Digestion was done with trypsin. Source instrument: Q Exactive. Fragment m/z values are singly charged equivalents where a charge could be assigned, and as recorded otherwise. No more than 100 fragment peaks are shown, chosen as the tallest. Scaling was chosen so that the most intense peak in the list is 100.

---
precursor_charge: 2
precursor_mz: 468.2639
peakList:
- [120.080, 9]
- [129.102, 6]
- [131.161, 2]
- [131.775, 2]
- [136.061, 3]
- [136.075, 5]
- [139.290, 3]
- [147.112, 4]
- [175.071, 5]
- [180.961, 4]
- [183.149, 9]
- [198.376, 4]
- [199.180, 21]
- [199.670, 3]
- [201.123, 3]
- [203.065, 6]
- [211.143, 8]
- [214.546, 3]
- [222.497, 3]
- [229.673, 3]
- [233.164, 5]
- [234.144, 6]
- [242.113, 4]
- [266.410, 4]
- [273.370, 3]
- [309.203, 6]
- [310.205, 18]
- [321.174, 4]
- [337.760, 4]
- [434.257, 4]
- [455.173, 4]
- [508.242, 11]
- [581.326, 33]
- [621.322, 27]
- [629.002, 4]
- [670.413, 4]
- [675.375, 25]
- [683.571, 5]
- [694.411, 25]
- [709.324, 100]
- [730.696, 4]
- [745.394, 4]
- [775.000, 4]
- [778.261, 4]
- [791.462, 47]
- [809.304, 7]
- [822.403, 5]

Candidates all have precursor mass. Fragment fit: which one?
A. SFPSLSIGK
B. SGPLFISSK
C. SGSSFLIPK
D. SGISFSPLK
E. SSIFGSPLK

B

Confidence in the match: 0.99
Peak labels: imm. F = 120.08, y1-H2O = 129.10, y1 = 147.11, y2 = 234.14, b3 = 242.11, y3 = 321.17, y4 = 434.26, y5 = 581.33, y6 = 694.41, y7 = 791.46